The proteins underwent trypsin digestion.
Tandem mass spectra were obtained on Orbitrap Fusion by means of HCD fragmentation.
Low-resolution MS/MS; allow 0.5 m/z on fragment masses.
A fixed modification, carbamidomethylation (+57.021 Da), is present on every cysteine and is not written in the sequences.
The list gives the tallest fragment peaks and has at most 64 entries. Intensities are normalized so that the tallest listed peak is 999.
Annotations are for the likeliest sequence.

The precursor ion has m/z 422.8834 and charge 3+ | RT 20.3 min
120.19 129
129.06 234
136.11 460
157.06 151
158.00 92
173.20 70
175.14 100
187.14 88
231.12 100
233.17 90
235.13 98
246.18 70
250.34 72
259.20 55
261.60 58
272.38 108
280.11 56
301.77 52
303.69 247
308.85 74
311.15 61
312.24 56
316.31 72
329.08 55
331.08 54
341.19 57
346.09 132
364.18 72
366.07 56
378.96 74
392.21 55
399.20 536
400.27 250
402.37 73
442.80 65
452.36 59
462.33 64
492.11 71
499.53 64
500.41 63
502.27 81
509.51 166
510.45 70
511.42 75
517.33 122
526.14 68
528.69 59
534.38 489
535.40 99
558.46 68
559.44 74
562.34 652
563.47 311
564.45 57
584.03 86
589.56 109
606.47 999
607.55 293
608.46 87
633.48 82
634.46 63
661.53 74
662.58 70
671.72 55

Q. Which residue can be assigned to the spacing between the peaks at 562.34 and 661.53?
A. The residue mass of valine (V) is 99.07, which matches the gap of 99.19.

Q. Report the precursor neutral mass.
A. Taking the proton mass 1.00728 off the m/z and then multiplying by 3 gives 1265.628 Da.

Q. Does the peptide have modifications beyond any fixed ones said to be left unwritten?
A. No, nothing to report.

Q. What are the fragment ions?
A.
- 129.06: a1
- 136.11: Y immonium
- 157.06: y1-18
- 175.14: y1
- 303.69: y5(2+)
- 346.09: y3
- 399.20: b4
- 509.51: b9-18(2+) or y4
- 562.34: b5
- 563.47: b5 isotope
- 606.47: y5
- 607.55: y5 isotope
- 661.53: b6

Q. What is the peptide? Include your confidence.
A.
1. RGGQYVPYNGR, 0.99

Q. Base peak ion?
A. m/z 606.47: y5, the last 5 residues (PYNGR), charge 1+.